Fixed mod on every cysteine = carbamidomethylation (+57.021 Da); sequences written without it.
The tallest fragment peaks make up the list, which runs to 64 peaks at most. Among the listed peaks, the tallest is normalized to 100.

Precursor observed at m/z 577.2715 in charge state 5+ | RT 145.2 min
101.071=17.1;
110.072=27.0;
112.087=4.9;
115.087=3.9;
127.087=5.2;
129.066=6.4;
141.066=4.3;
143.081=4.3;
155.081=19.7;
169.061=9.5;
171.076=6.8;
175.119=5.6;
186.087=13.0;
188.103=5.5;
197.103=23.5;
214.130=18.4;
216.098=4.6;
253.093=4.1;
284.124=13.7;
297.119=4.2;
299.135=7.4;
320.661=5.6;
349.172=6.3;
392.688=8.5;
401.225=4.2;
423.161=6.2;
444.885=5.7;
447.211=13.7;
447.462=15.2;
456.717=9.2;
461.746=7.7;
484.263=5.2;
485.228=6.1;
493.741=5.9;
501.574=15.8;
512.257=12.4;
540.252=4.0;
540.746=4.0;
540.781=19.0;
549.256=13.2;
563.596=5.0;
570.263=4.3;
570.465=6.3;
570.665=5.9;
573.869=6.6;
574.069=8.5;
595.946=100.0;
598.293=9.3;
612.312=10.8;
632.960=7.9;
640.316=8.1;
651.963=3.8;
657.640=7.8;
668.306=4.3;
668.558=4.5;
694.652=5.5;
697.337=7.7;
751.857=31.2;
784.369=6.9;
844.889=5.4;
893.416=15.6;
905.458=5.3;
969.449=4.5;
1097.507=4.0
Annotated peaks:
* 175.119 = y1
* 612.312 = y6
* 461.746 = y9²⁺
* 540.781 = y11²⁺
* 598.293 = y12²⁺
* 444.885 = y13³⁺
* 751.857 = y15²⁺
* 501.574 = y15³⁺
* 844.889 = y17²⁺
* 563.596 = y17³⁺
* 893.416 = y18²⁺
* 595.946 = y18³⁺
* 657.640 = y20³⁺
* 214.130 = b2
* 512.257 = b5
* 640.316 = b6
* 320.661 = b6²⁺
* 697.337 = b7
* 349.172 = b7²⁺
* 784.369 = b8
* 392.688 = b8²⁺
* 456.717 = b9²⁺
* 969.449 = b10
* 485.228 = b10²⁺
* 1097.507 = b11
* 549.256 = b11²⁺
* 905.458 = y9-NH3
* 197.103 = b2-NH3
* 540.252 = b11-H2O²⁺
* 540.746 = b11-NH3²⁺
* 484.263 = a5
* 573.869 = precursor-NH3⁵⁺
* 127.087 = PG-CO internal
* 143.081 = P[Oxidation]G-CO internal
* 155.081 = PG internal
* 171.076 = P[Oxidation]G internal
* 186.087 = GQ internal
* 188.103 = SQ-CO internal
* 216.098 = SQ internal
* 253.093 = HD internal
* 284.124 = PGE internal
* 299.135 = P[Oxidation]GQ internal
* 423.161 = P[Oxidation]GHD internal
* 101.071 = imm. Q
* 110.072 = imm. H
* 112.087 = imm. R-NH3
* 574.069 = precursor-NH3⁵⁺ 13C
Peptide candidates:
- GRP[Oxidation]GQQGSQGQPGEP[Oxidation]GHDGTPGRP[Oxidation]GPP[Oxidation]GR	tentative, 55%

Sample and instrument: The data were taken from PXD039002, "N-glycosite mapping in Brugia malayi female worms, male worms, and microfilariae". In terms of species, the sample is from Brugia malayi. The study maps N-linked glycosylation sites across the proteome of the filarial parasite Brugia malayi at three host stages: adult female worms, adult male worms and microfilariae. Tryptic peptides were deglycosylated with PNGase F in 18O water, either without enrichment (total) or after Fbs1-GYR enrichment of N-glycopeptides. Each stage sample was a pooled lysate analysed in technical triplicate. Conditions of this sample: material: whole worms; time: adult male; treatment: PNGase F deglycosylation in 18O water; extract: total tryptic peptides (no enrichment). The protein sample was treated with trypsin for digestion. Note that the instrument was Q Exactive.